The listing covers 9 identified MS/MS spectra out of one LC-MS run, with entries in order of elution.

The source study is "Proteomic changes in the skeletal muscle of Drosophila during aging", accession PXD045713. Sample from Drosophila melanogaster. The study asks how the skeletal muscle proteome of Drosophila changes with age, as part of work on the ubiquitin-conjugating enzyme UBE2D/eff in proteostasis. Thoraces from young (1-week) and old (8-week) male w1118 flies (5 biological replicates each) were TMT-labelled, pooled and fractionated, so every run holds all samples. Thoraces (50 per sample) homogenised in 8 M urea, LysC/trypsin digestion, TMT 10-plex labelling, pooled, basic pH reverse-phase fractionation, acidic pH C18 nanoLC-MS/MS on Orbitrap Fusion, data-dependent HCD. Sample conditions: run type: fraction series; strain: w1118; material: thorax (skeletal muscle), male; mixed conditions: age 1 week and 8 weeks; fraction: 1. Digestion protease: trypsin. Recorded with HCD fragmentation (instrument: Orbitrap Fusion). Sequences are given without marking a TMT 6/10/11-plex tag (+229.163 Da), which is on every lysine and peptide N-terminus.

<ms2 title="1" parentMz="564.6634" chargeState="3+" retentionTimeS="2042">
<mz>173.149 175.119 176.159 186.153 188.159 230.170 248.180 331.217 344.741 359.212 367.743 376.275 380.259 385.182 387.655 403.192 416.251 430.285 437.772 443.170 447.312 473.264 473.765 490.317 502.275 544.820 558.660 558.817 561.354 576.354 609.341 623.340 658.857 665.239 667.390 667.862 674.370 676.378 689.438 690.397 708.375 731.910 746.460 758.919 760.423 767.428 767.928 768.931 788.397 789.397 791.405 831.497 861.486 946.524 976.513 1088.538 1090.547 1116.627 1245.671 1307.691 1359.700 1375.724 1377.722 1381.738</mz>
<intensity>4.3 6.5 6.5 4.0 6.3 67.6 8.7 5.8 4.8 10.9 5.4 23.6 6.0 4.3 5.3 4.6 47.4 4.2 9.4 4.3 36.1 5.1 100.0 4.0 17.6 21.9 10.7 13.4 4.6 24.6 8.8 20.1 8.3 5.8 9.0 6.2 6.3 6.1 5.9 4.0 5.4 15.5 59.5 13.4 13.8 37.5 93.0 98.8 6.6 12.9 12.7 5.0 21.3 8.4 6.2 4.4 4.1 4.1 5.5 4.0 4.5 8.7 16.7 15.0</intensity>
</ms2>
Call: EKDDGLEAK
Probability: 0.99
Theoretical neutral mass: 1690.9710 Da | Bond coverage: 8 of 8
Annotation: 473.77 b4^2+ | 230.17 tag ion | 746.46 y5 | 416.25 b3^2+ | 447.31 y2 | 576.35 y3 | 376.28 y1 | 861.49 y6 | 623.34 b7^2+ | 502.28 b5^2+ | 558.82 b6^2+ | 359.21 b1 | 558.66 precursor-18^3+ | 667.39 y8^2+ | 946.52 b4 | 658.86 b8^2+ | 976.51 y7 | 689.44 y4 | 331.22 a1 | 1245.67 b7 | 831.50 b3 | 430.29 y2-17 | 1116.63 b6

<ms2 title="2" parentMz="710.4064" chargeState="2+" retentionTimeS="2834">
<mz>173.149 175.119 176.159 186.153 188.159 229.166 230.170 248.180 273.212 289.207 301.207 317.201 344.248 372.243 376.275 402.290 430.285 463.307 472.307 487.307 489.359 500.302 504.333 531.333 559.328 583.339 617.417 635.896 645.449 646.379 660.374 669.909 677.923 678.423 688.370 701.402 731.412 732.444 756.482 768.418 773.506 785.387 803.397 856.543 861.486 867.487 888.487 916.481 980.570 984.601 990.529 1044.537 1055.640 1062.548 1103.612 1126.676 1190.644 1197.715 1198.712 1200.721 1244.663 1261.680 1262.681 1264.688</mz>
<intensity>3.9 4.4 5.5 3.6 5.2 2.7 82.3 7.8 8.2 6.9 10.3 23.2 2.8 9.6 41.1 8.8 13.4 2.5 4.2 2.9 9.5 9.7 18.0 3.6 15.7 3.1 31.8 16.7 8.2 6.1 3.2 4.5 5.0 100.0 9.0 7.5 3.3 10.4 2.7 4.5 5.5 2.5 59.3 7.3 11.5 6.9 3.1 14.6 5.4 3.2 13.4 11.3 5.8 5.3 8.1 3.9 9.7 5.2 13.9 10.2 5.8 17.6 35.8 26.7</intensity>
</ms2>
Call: SIEEDIQK
Probability: 0.99
Theoretical neutral mass: 1418.8023 Da | Bond coverage: 7 of 7 | Source protein: 26S proteasome regulatory subunit 7 (Rpt1, Q7KMQ0)
Annotation: 230.17 tag ion | 803.40 b5 | 376.28 y1 | 617.42 y3 | 317.20 b1 | 504.33 y2 | 559.33 b3 | 916.48 b6 | 430.29 b2 | 990.53 y6 | 861.49 y5 | 1044.54 b7 | 732.44 y4 | 688.37 b4 | 402.29 a2 | 1103.61 y7 | 701.40 precursor-18^2+ | 289.21 a1 | 531.33 a3 | 660.37 a4 | 888.49 a6 | 487.31 y2-17 | 785.39 b5-18

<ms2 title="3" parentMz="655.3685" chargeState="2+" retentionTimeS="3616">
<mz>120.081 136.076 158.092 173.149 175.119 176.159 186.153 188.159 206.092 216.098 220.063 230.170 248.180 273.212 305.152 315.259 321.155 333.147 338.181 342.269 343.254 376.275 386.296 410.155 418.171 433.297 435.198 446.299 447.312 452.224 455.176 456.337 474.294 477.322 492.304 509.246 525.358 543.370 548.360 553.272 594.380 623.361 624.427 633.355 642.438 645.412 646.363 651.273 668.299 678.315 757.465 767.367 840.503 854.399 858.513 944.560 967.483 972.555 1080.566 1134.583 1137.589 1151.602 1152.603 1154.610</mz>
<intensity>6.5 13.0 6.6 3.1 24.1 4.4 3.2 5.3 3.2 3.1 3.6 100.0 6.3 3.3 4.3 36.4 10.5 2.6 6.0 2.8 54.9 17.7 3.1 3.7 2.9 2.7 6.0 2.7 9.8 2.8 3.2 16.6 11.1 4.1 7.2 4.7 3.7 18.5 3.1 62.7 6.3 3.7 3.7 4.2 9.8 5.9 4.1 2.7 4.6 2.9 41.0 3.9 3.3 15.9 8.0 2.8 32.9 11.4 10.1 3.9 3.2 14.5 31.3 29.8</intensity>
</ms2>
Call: ILSVDTNYR
Probability: 0.99
Theoretical neutral mass: 1308.7241 Da | Bond coverage: 8 of 8 | Source protein: Arylalkylamine N-acetyltransferase 1 (speck, Q94521)
Annotation: 230.17 tag ion | 553.27 y4 | 343.25 b1 | 757.47 b5 | 315.26 a1 | 967.48 y8 | 175.12 y1 | 543.37 b3 | 456.34 b2 | 854.40 y7 | 136.08 Imm-Y | 972.56 b7 | 321.16 y2-17 | 642.44 b4 | 858.51 b6 | 158.09 y1-17 | 435.20 y3-17 | 338.18 y2 | 668.30 y5 | 646.36 precursor-18^2+ | 767.37 y6 | 525.36 b3-18 | 624.43 b4-18 | 840.50 b6-18 | 216.10 int. TN | 944.56 a7 | 452.22 y3 | 651.27 y5-17

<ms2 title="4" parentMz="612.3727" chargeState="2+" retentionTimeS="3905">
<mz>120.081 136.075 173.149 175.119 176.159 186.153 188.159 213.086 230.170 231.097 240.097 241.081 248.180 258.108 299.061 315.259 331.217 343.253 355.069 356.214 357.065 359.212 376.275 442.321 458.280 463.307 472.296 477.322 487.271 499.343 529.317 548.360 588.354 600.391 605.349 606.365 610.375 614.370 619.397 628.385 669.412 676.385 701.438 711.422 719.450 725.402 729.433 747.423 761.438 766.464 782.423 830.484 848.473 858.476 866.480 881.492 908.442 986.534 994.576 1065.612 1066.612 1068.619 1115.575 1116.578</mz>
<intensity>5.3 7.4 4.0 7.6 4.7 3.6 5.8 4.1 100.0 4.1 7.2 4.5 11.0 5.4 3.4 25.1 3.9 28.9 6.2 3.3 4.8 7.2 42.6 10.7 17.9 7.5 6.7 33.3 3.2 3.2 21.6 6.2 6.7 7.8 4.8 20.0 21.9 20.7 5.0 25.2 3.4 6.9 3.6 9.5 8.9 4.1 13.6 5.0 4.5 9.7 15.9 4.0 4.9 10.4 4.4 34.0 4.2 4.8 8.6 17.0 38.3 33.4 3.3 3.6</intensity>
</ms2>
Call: IDFAATK
Probability: 0.99
Theoretical neutral mass: 1222.7327 Da | Bond coverage: 6 of 6
Annotation: 230.17 tag ion | 376.28 y1 | 881.49 y6 | 477.32 y2 | 343.25 b1 | 315.26 a1 | 458.28 b2 | 766.46 y5 | 676.39 b4 | 548.36 y3 | 120.08 Imm-F | 747.42 b5 | 619.40 y4 | 848.47 b6 | 605.35 b3

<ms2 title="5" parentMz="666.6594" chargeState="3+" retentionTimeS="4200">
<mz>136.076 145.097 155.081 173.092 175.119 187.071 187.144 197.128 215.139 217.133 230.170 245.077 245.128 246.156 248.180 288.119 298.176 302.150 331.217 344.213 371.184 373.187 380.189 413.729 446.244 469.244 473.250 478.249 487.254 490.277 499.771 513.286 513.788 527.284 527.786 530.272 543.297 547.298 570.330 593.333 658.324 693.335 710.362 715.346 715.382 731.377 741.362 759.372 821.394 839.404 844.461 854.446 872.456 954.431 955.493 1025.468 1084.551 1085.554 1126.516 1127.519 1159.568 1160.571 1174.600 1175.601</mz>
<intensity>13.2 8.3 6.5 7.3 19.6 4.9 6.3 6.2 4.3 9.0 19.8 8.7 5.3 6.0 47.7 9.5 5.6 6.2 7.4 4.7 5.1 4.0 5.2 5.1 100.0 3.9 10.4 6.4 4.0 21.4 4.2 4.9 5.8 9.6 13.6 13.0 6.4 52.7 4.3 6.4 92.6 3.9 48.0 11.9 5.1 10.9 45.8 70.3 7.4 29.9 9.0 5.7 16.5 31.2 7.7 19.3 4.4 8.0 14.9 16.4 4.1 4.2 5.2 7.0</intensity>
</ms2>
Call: TDPDTLTADEYGPFAR
Probability: 0.99
Theoretical neutral mass: 1996.9581 Da | Bond coverage: 14 of 15
Annotation: 446.24 b2 | 658.32 b4 | 759.37 b5 | 547.30 y5 | 710.36 y6 | 741.36 b5-18 | 954.43 y8 | 839.40 y7 | 490.28 y4 | 230.17 tag ion | 175.12 y1 | 1025.47 y9 | 872.46 b6 | 1127.52 y10 iso1 | 1126.52 y10 | 136.08 Imm-Y | 530.27 y5-17 | 731.38 a5 | 473.25 y4-17 | 288.12 int. TAD | 217.13 int. PF-28 | 844.46 a6 | 245.08 int. DE | 145.10 int. TA-28 | 955.49 b7-18 | 821.39 y7-18 | 331.22 b1 | 173.09 int. TA | 155.08 int. GP | 543.30 b3 | 187.14 int. TL-28 | 302.15 int. GPF | 197.13 int. TL-18 | 246.16 y2 | 854.45 b6-18 | 245.13 int. PF | 187.07 int. AD | 215.14 int. TL | 1160.57 b9 iso1 | 1159.57 b9 | 373.19 int. GPFA | 693.34 y6-17

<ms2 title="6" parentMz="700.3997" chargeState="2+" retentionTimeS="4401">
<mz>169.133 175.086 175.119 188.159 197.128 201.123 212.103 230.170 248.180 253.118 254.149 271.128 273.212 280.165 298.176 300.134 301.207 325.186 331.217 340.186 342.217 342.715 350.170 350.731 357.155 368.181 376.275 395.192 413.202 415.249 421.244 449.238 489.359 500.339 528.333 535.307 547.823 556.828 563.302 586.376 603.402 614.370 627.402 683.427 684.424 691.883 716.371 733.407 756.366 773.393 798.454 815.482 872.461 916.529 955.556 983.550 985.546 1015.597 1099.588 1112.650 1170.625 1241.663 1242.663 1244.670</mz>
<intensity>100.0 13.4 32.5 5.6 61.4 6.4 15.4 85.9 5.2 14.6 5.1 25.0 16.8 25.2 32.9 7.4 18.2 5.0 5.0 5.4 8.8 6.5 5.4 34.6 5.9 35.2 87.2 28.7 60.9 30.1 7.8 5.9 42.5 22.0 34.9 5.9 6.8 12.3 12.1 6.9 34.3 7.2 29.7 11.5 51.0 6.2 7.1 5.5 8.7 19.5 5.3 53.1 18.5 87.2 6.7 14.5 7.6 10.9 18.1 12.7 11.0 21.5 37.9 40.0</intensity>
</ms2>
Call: AFDTFVNK
Probability: 0.85
Theoretical neutral mass: 1398.7913 Da | Bond coverage: 3 of 7
Annotation: 376.28 y1 | 230.17 tag ion | 301.21 b1 | 1099.59 y7 | 273.21 a1 | 563.30 b3 | 691.88 precursor-17^2+ | 535.31 a3

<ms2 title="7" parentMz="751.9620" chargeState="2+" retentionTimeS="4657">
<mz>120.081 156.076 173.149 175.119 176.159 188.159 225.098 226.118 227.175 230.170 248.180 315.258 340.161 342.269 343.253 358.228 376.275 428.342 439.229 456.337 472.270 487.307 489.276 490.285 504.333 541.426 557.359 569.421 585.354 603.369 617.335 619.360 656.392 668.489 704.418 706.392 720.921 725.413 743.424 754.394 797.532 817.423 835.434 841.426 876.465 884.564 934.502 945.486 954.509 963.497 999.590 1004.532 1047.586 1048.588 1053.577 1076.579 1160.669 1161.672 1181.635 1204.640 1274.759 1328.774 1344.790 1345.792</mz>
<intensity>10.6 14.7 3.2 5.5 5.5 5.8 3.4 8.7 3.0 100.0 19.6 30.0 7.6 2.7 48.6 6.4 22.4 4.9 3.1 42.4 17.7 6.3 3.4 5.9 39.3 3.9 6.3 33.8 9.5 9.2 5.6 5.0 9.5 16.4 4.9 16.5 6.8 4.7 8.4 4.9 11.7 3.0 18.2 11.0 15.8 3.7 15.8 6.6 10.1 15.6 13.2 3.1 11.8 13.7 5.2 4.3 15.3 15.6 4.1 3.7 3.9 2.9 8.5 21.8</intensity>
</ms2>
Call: ILLVESDQK
Probability: 0.99
Theoretical neutral mass: 1501.9121 Da | Bond coverage: 8 of 8 | Source protein: Angiotensin-converting enzyme (Ance-3, Q8SXX2)
Annotation: 230.17 tag ion | 343.25 b1 | 456.34 b2 | 504.33 y2 | 569.42 b3 | 315.26 a1 | 376.28 y1 | 835.43 y5 | 706.39 y4 | 668.49 b4 | 934.50 y6 | 1161.67 y8 iso1 | 1160.67 y8 | 1048.59 y7 iso1 | 999.59 b7 | 1047.59 y7 | 797.53 b5 | 487.31 y2-17 | 619.36 y3 | 428.34 a2 | 541.43 a3 | 884.56 b6 | 817.42 y5-18 | 227.18 int. LL

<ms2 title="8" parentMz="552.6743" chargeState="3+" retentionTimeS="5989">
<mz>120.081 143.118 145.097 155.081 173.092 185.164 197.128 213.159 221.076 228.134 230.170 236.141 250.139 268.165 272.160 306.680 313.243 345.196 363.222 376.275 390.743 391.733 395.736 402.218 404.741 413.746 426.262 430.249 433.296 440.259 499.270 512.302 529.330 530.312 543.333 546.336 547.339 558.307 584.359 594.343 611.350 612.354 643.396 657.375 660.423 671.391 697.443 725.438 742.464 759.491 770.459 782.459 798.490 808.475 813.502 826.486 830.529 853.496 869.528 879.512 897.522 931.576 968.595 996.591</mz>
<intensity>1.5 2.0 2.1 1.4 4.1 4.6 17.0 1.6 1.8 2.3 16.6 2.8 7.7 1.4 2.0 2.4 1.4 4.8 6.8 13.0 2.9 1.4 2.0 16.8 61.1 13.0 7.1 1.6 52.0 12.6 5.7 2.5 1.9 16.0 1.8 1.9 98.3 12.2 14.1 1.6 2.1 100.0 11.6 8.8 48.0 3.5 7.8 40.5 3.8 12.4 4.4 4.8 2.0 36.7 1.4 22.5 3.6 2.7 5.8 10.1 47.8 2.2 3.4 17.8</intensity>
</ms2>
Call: DGPLLTAVINGK
Probability: 0.99
Theoretical neutral mass: 1655.0024 Da | Bond coverage: 11 of 11 | Source protein: Stretchin-Mlck, isoform U (Strn-Mlck, A0A0B4KG35)
Annotation: 612.35 b4 | 547.34 y3 | 433.30 y2 | 660.42 y4 | 897.52 b7 | 725.44 b5 | 808.48 b6-18 | 826.49 b6 | 996.59 b8 | 402.22 b2 | 230.17 tag ion | 530.31 y3-17 | 584.36 a4 | 376.28 y1 | 759.49 y5 | 643.40 y4-17 | 879.51 b7-18 | 697.44 a5 | 869.53 a7 | 499.27 b3 | 345.20 b1 | 185.16 int. VI-28 | 173.09 int. TA | 742.46 y5-17 | 830.53 y6 | 968.60 a8 | 228.13 int. IN | 931.58 y7 | 145.10 int. TA-28 | 798.49 a6 | 272.16 int. TAV | 529.33 y3-18 | 213.16 int. VI | 594.34 b4-18 | 155.08 int. GP | 268.17 int. GPL | 813.50 y6-17

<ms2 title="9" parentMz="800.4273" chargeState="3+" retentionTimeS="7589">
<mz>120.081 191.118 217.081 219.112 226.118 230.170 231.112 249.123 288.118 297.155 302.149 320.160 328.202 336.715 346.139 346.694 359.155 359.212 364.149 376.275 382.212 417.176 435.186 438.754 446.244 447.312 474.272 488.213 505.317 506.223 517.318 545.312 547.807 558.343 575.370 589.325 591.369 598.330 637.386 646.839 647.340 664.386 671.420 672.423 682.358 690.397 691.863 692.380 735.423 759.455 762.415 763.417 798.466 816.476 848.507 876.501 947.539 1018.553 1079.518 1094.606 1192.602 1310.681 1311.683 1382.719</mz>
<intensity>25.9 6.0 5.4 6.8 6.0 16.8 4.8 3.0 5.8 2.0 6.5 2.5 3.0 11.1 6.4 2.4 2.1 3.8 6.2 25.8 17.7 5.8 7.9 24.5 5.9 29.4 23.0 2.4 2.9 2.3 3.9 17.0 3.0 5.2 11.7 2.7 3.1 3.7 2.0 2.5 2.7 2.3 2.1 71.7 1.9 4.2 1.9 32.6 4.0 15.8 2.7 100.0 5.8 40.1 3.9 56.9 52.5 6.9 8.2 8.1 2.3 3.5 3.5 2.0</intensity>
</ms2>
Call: ESVFAIAFTDAAMGSPQAK
Probability: 0.99
Theoretical neutral mass: 2398.2608 Da | Bond coverage: 16 of 18 | Source protein: FAM172 family protein homolog CG10038 (CG10038, Q95RN0)
Annotation: 763.42 b5 | 672.42 y4 | 876.50 b6 | 947.54 b7 | 816.48 y6 | 692.38 b4 | 447.31 y2 | 120.08 Imm-F | 376.28 y1 | 545.31 b3 | 230.17 tag ion | 759.46 y5 | 575.37 y3 | 336.72 y4^2+ | 1094.61 b8 | 435.19 int. AFTD | 1018.55 y8 | 219.11 int. FA | 302.15 int. AFT-18 | 346.14 int. FTD-18 | 364.15 int. FTD | 191.12 int. FA-28 | 226.12 int. PQ | 446.24 b2 | 288.12 int. TDA | 798.47 y6-18 | 217.08 int. TD | 558.34 y3-17 | 231.11 int. FT-18 | 735.42 a5 | 517.32 a3 | 848.51 a6 | 359.21 b1 | 1311.68 b10 iso1 | 1310.68 b10 | 249.12 int. FT | 328.20 y4-17^2+ | 320.16 int. AFT | 664.39 a4 | 359.16 int. TDAA | 297.16 int. PQA